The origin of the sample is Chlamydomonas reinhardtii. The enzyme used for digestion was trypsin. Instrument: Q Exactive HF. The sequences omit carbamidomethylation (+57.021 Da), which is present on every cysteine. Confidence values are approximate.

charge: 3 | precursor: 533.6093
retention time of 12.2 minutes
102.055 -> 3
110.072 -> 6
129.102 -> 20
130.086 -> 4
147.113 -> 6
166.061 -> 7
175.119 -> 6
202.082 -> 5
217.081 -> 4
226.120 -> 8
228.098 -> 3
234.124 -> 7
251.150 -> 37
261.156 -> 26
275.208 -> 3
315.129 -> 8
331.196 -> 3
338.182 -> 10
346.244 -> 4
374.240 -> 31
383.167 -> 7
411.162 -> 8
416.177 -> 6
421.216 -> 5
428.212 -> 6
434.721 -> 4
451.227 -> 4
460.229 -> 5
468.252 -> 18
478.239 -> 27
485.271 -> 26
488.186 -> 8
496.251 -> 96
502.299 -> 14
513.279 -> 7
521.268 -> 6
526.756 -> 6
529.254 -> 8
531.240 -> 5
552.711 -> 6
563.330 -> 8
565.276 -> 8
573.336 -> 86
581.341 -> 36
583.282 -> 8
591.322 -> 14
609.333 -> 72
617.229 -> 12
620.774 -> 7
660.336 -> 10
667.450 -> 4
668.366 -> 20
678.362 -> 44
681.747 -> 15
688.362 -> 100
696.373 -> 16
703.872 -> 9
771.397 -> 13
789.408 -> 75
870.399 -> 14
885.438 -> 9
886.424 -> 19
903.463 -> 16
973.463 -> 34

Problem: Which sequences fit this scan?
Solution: IHSTGISNTDAQLNK
Probability correct: 99%

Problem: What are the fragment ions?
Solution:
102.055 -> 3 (unknown)
110.072 -> 6 (imm. H)
129.102 -> 20 (y1-H2O+)
130.086 -> 4 (y1-NH3+)
147.113 -> 6 (y1+)
166.061 -> 7 (unknown)
175.119 -> 6 (unknown)
202.082 -> 5 (int. SN)
217.081 -> 4 (int. TD)
226.120 -> 8 (unknown)
228.098 -> 3 (unknown)
234.124 -> 7 (unknown)
251.150 -> 37 (b2+)
261.156 -> 26 (y2+)
275.208 -> 3 (unknown)
315.129 -> 8 (int. DAQ)
331.196 -> 3 (unknown)
338.182 -> 10 (b3+)
346.244 -> 4 (unknown)
374.240 -> 31 (y3+)
383.167 -> 7 (int. HSTG)
411.162 -> 8 (unknown)
416.177 -> 6 (int. TDAQ)
421.216 -> 5 (b4-H2O+)
428.212 -> 6 (int. DAQL)
434.721 -> 4 (unknown)
451.227 -> 4 (unknown)
460.229 -> 5 (unknown)
468.252 -> 18 (unknown)
478.239 -> 27 (b5-H2O+)
485.271 -> 26 (y4-NH3+)
488.186 -> 8 (unknown)
496.251 -> 96 (b5+)
502.299 -> 14 (y4+)
513.279 -> 7 (unknown)
521.268 -> 6 (unknown)
526.756 -> 6 (unknown)
529.254 -> 8 (unknown)
531.240 -> 5 (unknown)
552.711 -> 6 (unknown)
563.330 -> 8 (unknown)
565.276 -> 8 (unknown)
573.336 -> 86 (y5+)
581.341 -> 36 (a6+)
583.282 -> 8 (unknown)
591.322 -> 14 (b6-H2O+)
609.333 -> 72 (b6+)
617.229 -> 12 (unknown)
620.774 -> 7 (unknown)
660.336 -> 10 (unknown)
667.450 -> 4 (unknown)
668.366 -> 20 (unknown)
678.362 -> 44 (b7-H2O+)
681.747 -> 15 (unknown)
688.362 -> 100 (y6+)
696.373 -> 16 (b7+)
703.872 -> 9 (unknown)
771.397 -> 13 (y7-H2O+)
789.408 -> 75 (y7+)
870.399 -> 14 (unknown)
885.438 -> 9 (y8-H2O+)
886.424 -> 19 (y8-NH3+)
903.463 -> 16 (unknown)
973.463 -> 34 (y9-NH3+)

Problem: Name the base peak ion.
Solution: The ion at m/z 688.362 is y6+, corresponding to the last 6 residues (DAQLNK), charge 1+.